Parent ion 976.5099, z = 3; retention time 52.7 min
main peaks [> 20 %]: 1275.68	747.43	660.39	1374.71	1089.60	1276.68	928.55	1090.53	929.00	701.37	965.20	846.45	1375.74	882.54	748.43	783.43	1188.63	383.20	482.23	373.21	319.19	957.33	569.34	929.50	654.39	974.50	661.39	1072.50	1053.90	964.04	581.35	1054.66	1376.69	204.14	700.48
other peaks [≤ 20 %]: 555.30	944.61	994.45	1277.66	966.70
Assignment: VSADITLTVTAPNGNVVSVDQVSPMLDGK
Confidence: 99%
Also possible: none close
Mass error: +4.1 ppm; Explained intensity: 69%; Bonds covered: 14 of 28; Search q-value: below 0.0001; Observed mass: 2926.508 Da; Order not fixed by the main ion series: V1-D4, I5-L7, T8-T10, P12-V16, P24-L26, G28-K29
Peak annotations:
204.14: y2
319.19: y3
373.21: b4
569.34: b6-H2O
660.39: y6
661.39: y6 13C
700.48: b7
747.43: y7
748.43: y7 13C
783.43: b8-H2O
846.45: y8
882.54: b9-H2O
928.55: y18^2+
964.04: y19^2+
974.50: y9
1072.50: y10-NH3 or b11
1089.60: y10
1090.53: y10 13C
1188.63: y11
1275.68: y12
1276.68: y12 13C
1374.71: y13
1375.74: y13 13C

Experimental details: Material from Nitrosopumilus maritimus SCM1 was analysed. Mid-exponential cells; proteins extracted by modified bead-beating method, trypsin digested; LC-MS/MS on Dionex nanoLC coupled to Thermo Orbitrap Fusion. Recorded for this sample: strain: SCM1; material: whole cells; medium: trace metal clean medium with 1 mM ammonia. Digested with trypsin. The spectra were recorded on Orbitrap Fusion. MS2 resolution: low (0.5 m/z tolerance).